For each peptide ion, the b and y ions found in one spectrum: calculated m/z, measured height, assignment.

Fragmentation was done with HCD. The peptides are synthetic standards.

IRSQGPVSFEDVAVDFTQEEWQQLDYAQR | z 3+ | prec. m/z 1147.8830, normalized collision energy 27
175.119 31 y1
270.192 8 b2
303.178 46 y2
357.224 2 b3
374.215 93 y3
485.283 16 b4
486.767 2 b9++
511.257 4 y8++
537.278 81 y4
542.305 9 b5
551.288 5 b10++
604.296 9 y9++
608.801 43 b11++
639.357 2 b6
652.305 100 y5
658.336 31 b12++
693.854 40 b13++
738.426 37 b7
743.388 14 b14++
765.389 66 y6
797.368 6 y12++
800.902 32 b15++
825.458 15 b8
847.892 5 y13++
874.436 8 b16++
893.448 82 y7
921.426 5 y14++
924.960 11 b17++
972.526 12 b9
988.989 7 b18++
1021.506 66 y8
1028.474 2 y16++
1053.510 20 b19++
1101.569 16 b10
1118.032 19 b20++
1207.585 60 y9
1211.072 8 b21++
1216.596 29 b11
1275.101 9 b22++
1315.664 35 b12
1336.628 44 y10
1339.130 8 b23++
1386.701 31 b13
1465.671 33 y11
1485.770 42 b14
1534.717 3 b26++
1593.729 17 y12
1600.797 17 b15
1694.777 10 y13
1747.865 10 b16
1841.845 3 y14
1848.913 6 b17
1956.872 7 y15
1976.971 2 b18

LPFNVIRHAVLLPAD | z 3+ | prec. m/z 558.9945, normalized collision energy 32
134.045 27 y1
205.082 13 y2
211.144 4 b2
302.135 30 y3
415.219 1 y4
472.255 1 b4
489.288 9 b8++
524.806 43 b9++
571.324 2 b5
574.340 88 b10++
630.882 100 b11++
687.424 32 b12++
735.951 5 b13++
771.469 3 b14++
840.509 2 b7
1147.673 2 b10
1260.758 2 b11

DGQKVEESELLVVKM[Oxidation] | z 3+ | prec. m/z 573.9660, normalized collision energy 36
166.053 39 y1
173.056 6 b2
246.646 2 y4++
294.148 100 y2
301.114 10 b3
303.188 5 y5++
359.730 2 y6++
393.217 69 y3
393.685 4 b7++
429.209 9 b4
437.201 4 b8++
492.285 71 y4
501.722 4 b9++
528.278 17 b5
558.264 4 b10++
605.369 50 y5
657.320 14 b6
718.453 11 y6
786.363 16 b7
873.395 8 b8
1002.437 29 b9
1115.521 10 b10
1228.606 2 b11

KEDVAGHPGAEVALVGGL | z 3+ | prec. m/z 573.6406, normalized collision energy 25
132.102 27 y1
189.123 26 y2
246.145 26 y3
345.213 11 y4
458.297 1 y5
546.259 3 b11++
595.794 10 b12++
631.312 59 b13++
687.854 100 b14++
737.388 58 b15++
765.899 27 b16++
794.410 27 b17++